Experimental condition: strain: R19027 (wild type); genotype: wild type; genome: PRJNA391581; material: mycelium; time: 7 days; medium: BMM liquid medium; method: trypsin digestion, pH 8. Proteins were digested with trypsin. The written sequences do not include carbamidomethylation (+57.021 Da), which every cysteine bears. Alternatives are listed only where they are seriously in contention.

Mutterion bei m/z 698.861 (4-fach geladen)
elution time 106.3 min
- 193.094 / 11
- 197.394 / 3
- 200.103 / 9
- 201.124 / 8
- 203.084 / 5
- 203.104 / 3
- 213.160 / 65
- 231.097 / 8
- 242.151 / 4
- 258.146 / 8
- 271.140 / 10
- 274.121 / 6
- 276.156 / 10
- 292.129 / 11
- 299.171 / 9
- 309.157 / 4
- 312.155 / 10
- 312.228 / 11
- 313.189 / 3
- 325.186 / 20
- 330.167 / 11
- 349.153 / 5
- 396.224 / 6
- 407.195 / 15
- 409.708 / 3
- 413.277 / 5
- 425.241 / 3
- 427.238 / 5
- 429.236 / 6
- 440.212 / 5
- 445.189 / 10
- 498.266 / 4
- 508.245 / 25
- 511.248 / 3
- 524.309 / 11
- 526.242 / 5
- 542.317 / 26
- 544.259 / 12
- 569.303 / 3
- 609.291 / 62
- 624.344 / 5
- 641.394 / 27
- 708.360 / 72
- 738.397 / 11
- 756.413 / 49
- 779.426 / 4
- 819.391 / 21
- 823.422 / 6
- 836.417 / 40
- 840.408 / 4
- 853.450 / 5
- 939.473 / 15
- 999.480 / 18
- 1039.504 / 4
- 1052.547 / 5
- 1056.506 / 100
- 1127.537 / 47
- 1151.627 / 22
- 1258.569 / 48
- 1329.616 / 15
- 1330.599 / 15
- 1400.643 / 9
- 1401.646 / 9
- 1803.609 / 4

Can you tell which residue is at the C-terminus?
K, lysine.

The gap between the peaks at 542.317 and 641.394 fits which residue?
Spacing 99.077 -> valine (V), residue mass 99.068.

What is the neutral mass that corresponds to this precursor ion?
2791.415 Da, calculated as (m/z − 1.00728) × 4.

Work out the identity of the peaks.
276.156 (y2+ +EK) | 407.195 (y3+ +M) | 508.245 (y4+ +T) | 609.291 (y5+ +T) | 708.360 (y6+ +V) | 836.417 (y7+ +Q) | 999.480 (y8+ +Y) | 1056.506 (y9+ +G) | 1127.537 (y10+ +A) | 1258.569 (y11+ +M) | 1329.616 (y12+ +A) | 1400.643 (y13+ +A) | 213.160 (b2+ +VI) | 312.228 (b3+ +V) | 413.277 (b4+ +T) | 542.317 (b5+ +E) | 641.394 (b6+ +V) | 756.413 (b7+ +D) | 1151.627 (b11+) | 258.146 (y2-H2O+) | 819.391 (y7-NH3+) | 409.708 (y7-H2O++) | 524.309 (b5-H2O+) | 738.397 (b7-H2O+) | 200.103 (int(QA)) | 201.124 (int(VT)) | 203.084 (int(AM)) | 203.104 (int(TT)) | 231.097 (int(TE)) | 242.151 (int(LQ)) | 271.140 (int(QAA)) | 274.121 (int(AAM)) | 292.129 (int(YQ)) | 299.171 (int(INA)) | 312.155 (int(VDP)) | 313.189 (int(ALQ)) | 325.186 (int(PIN)) | 330.167 (int(VTE)) | 396.224 (int(PINA)) | 425.241 (int(VDPI)) | 429.236 (int(VTEV)) | 440.212 (int(DPIN)) | 445.189 (int(TEVD)) | 1401.646 (y13+ iso1)

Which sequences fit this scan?
VIVTEVDPINALQAAMAGYQVTTMEK - 0.99